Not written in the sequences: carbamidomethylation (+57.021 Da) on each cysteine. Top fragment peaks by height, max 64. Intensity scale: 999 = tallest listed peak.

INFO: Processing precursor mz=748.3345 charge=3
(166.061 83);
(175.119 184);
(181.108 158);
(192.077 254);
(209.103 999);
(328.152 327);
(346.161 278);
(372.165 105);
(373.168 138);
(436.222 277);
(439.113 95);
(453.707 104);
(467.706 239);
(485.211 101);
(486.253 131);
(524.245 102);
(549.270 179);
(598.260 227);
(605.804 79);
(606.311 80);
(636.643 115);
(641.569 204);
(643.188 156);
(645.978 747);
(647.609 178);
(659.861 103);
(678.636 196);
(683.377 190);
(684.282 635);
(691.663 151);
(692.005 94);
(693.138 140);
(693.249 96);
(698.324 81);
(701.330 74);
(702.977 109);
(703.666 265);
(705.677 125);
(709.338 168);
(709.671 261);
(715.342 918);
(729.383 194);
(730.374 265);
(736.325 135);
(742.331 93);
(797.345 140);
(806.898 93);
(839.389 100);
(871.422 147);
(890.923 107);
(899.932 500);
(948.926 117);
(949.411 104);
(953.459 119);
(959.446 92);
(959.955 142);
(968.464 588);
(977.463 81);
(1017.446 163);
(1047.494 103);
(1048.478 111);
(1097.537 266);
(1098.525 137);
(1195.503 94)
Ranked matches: unidentified

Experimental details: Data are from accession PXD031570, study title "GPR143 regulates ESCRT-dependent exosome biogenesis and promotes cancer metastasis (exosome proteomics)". Species of origin: Homo sapiens. The measurements were made on Q Exactive.